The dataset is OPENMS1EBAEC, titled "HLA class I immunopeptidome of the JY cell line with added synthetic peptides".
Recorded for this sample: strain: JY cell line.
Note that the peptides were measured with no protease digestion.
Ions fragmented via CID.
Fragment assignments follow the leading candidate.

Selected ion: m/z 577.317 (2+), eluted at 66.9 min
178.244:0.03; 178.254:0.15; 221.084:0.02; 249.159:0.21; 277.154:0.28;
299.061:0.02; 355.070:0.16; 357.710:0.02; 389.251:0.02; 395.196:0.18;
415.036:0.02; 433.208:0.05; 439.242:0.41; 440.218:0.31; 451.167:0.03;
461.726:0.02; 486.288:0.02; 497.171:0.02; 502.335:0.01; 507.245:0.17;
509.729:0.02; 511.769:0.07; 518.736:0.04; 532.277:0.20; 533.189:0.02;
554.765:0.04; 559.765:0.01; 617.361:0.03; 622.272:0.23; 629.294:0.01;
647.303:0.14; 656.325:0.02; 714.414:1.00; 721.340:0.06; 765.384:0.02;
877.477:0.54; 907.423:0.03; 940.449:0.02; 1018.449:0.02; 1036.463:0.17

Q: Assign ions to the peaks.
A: 389.251 -> y3 +TRL | 502.335 -> y4 +I | 617.361 -> y5 +D | 714.414 -> y6 +P | 357.710 -> y6^2 | 877.477 -> y7 +Y | 439.242 -> y7^2 | 277.154 -> b2 +YL | 440.218 -> b3 +Y | 765.384 -> b6 +PDI | 511.769 -> b8^2 +TR | 249.159 -> a2

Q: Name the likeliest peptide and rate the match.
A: YLYPDITRL (almost certain, 99%)

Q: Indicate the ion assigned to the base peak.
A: What appears at m/z 714.414 is y6, namely the last 6 residues (PDITRL), charge 1+.